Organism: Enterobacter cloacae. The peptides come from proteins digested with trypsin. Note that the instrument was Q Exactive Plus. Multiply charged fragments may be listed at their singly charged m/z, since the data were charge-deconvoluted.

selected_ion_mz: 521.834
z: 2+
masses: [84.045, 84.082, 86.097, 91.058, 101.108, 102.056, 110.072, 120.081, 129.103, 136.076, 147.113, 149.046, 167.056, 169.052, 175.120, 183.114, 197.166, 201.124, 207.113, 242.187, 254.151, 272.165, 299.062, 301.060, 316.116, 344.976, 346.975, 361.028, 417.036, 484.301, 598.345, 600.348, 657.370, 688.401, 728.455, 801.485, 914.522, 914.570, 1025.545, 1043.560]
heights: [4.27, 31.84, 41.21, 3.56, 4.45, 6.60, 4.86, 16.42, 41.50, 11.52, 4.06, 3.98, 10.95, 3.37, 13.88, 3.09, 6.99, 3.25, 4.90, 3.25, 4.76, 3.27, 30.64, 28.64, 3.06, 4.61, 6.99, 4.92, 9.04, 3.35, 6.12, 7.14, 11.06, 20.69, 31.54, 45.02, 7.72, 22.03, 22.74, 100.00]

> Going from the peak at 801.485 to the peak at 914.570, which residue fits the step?
Between the peaks lies a gap of 113.085, matching leucine or isoleucine (L/I), for which the residue mass is 113.084.

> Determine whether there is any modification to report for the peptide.
No reportable modification.

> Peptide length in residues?
Residues: 9.

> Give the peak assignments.
175.120: y1 +R, 688.401: y6, 801.485: y7 +L, 914.570: y8 +L, 242.187: b2 +KL, 101.108: a1, 84.045: Imm-E-18, 84.082: Imm-K-17, 86.097: Imm-L/I, 102.056: Imm-E

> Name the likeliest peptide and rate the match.
KLLGETLLR
Match confidence: 99%

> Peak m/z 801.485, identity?
The ion y7 accounts for m/z 801.485: the last 7 residues (LGETLLR), charge 1+.

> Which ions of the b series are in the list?
b2.

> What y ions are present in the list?
y1, y6, y7 and y8.